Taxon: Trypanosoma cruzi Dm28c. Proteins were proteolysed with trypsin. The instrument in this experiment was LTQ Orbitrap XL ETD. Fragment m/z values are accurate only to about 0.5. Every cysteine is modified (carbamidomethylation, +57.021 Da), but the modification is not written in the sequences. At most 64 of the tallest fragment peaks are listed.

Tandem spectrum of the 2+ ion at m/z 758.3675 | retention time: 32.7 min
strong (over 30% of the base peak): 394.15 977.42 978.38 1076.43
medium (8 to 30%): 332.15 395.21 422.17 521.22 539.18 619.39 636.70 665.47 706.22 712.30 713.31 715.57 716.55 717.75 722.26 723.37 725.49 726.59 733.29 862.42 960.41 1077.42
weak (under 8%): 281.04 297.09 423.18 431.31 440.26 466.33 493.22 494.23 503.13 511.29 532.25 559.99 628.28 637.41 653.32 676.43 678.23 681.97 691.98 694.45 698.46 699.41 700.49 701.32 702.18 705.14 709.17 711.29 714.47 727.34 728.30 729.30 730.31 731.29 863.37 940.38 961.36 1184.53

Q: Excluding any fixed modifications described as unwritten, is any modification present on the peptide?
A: No modification to report.

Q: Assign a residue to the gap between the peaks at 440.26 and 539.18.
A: Gap 98.92: valine (V), residue mass 99.07.

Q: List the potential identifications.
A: EGGPVVDENSTVGQK
Estimated confidence: near certain
Other contenders: nothing close

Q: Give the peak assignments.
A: 332.15 = y3 | 422.17 = b5-H2O | 423.18 = b5-H2O iso1 | 431.31 = y4 | 440.26 = b5 | 511.29 = a6 | 521.22 = b6-H2O | 532.25 = y5 | 539.18 = b6 | 619.39 = y6 | 636.70 = y12²⁺ | 665.47 = y13²⁺ | 733.29 = y7 | 862.42 = y8 | 863.37 = y8 iso1 | 960.41 = y9-NH3 | 961.36 = y9-NH3 iso1 | 977.42 = y9 | 978.38 = y9 iso1 | 1076.43 = y10 | 1077.42 = y10 iso1 | 1184.53 = b12

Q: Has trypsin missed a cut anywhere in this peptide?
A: Missed sites: 0.

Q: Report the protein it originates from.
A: ODAD1 central coiled coil region domain-containing protein (TCDM_08833, V5BBE7), residues 113 to 127.

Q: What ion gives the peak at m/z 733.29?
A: Ion: y7. m/z: 733.29. Corresponds to the last 7 residues (NSTVGQK), charge 1+.

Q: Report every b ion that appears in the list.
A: b5, b6 and b12.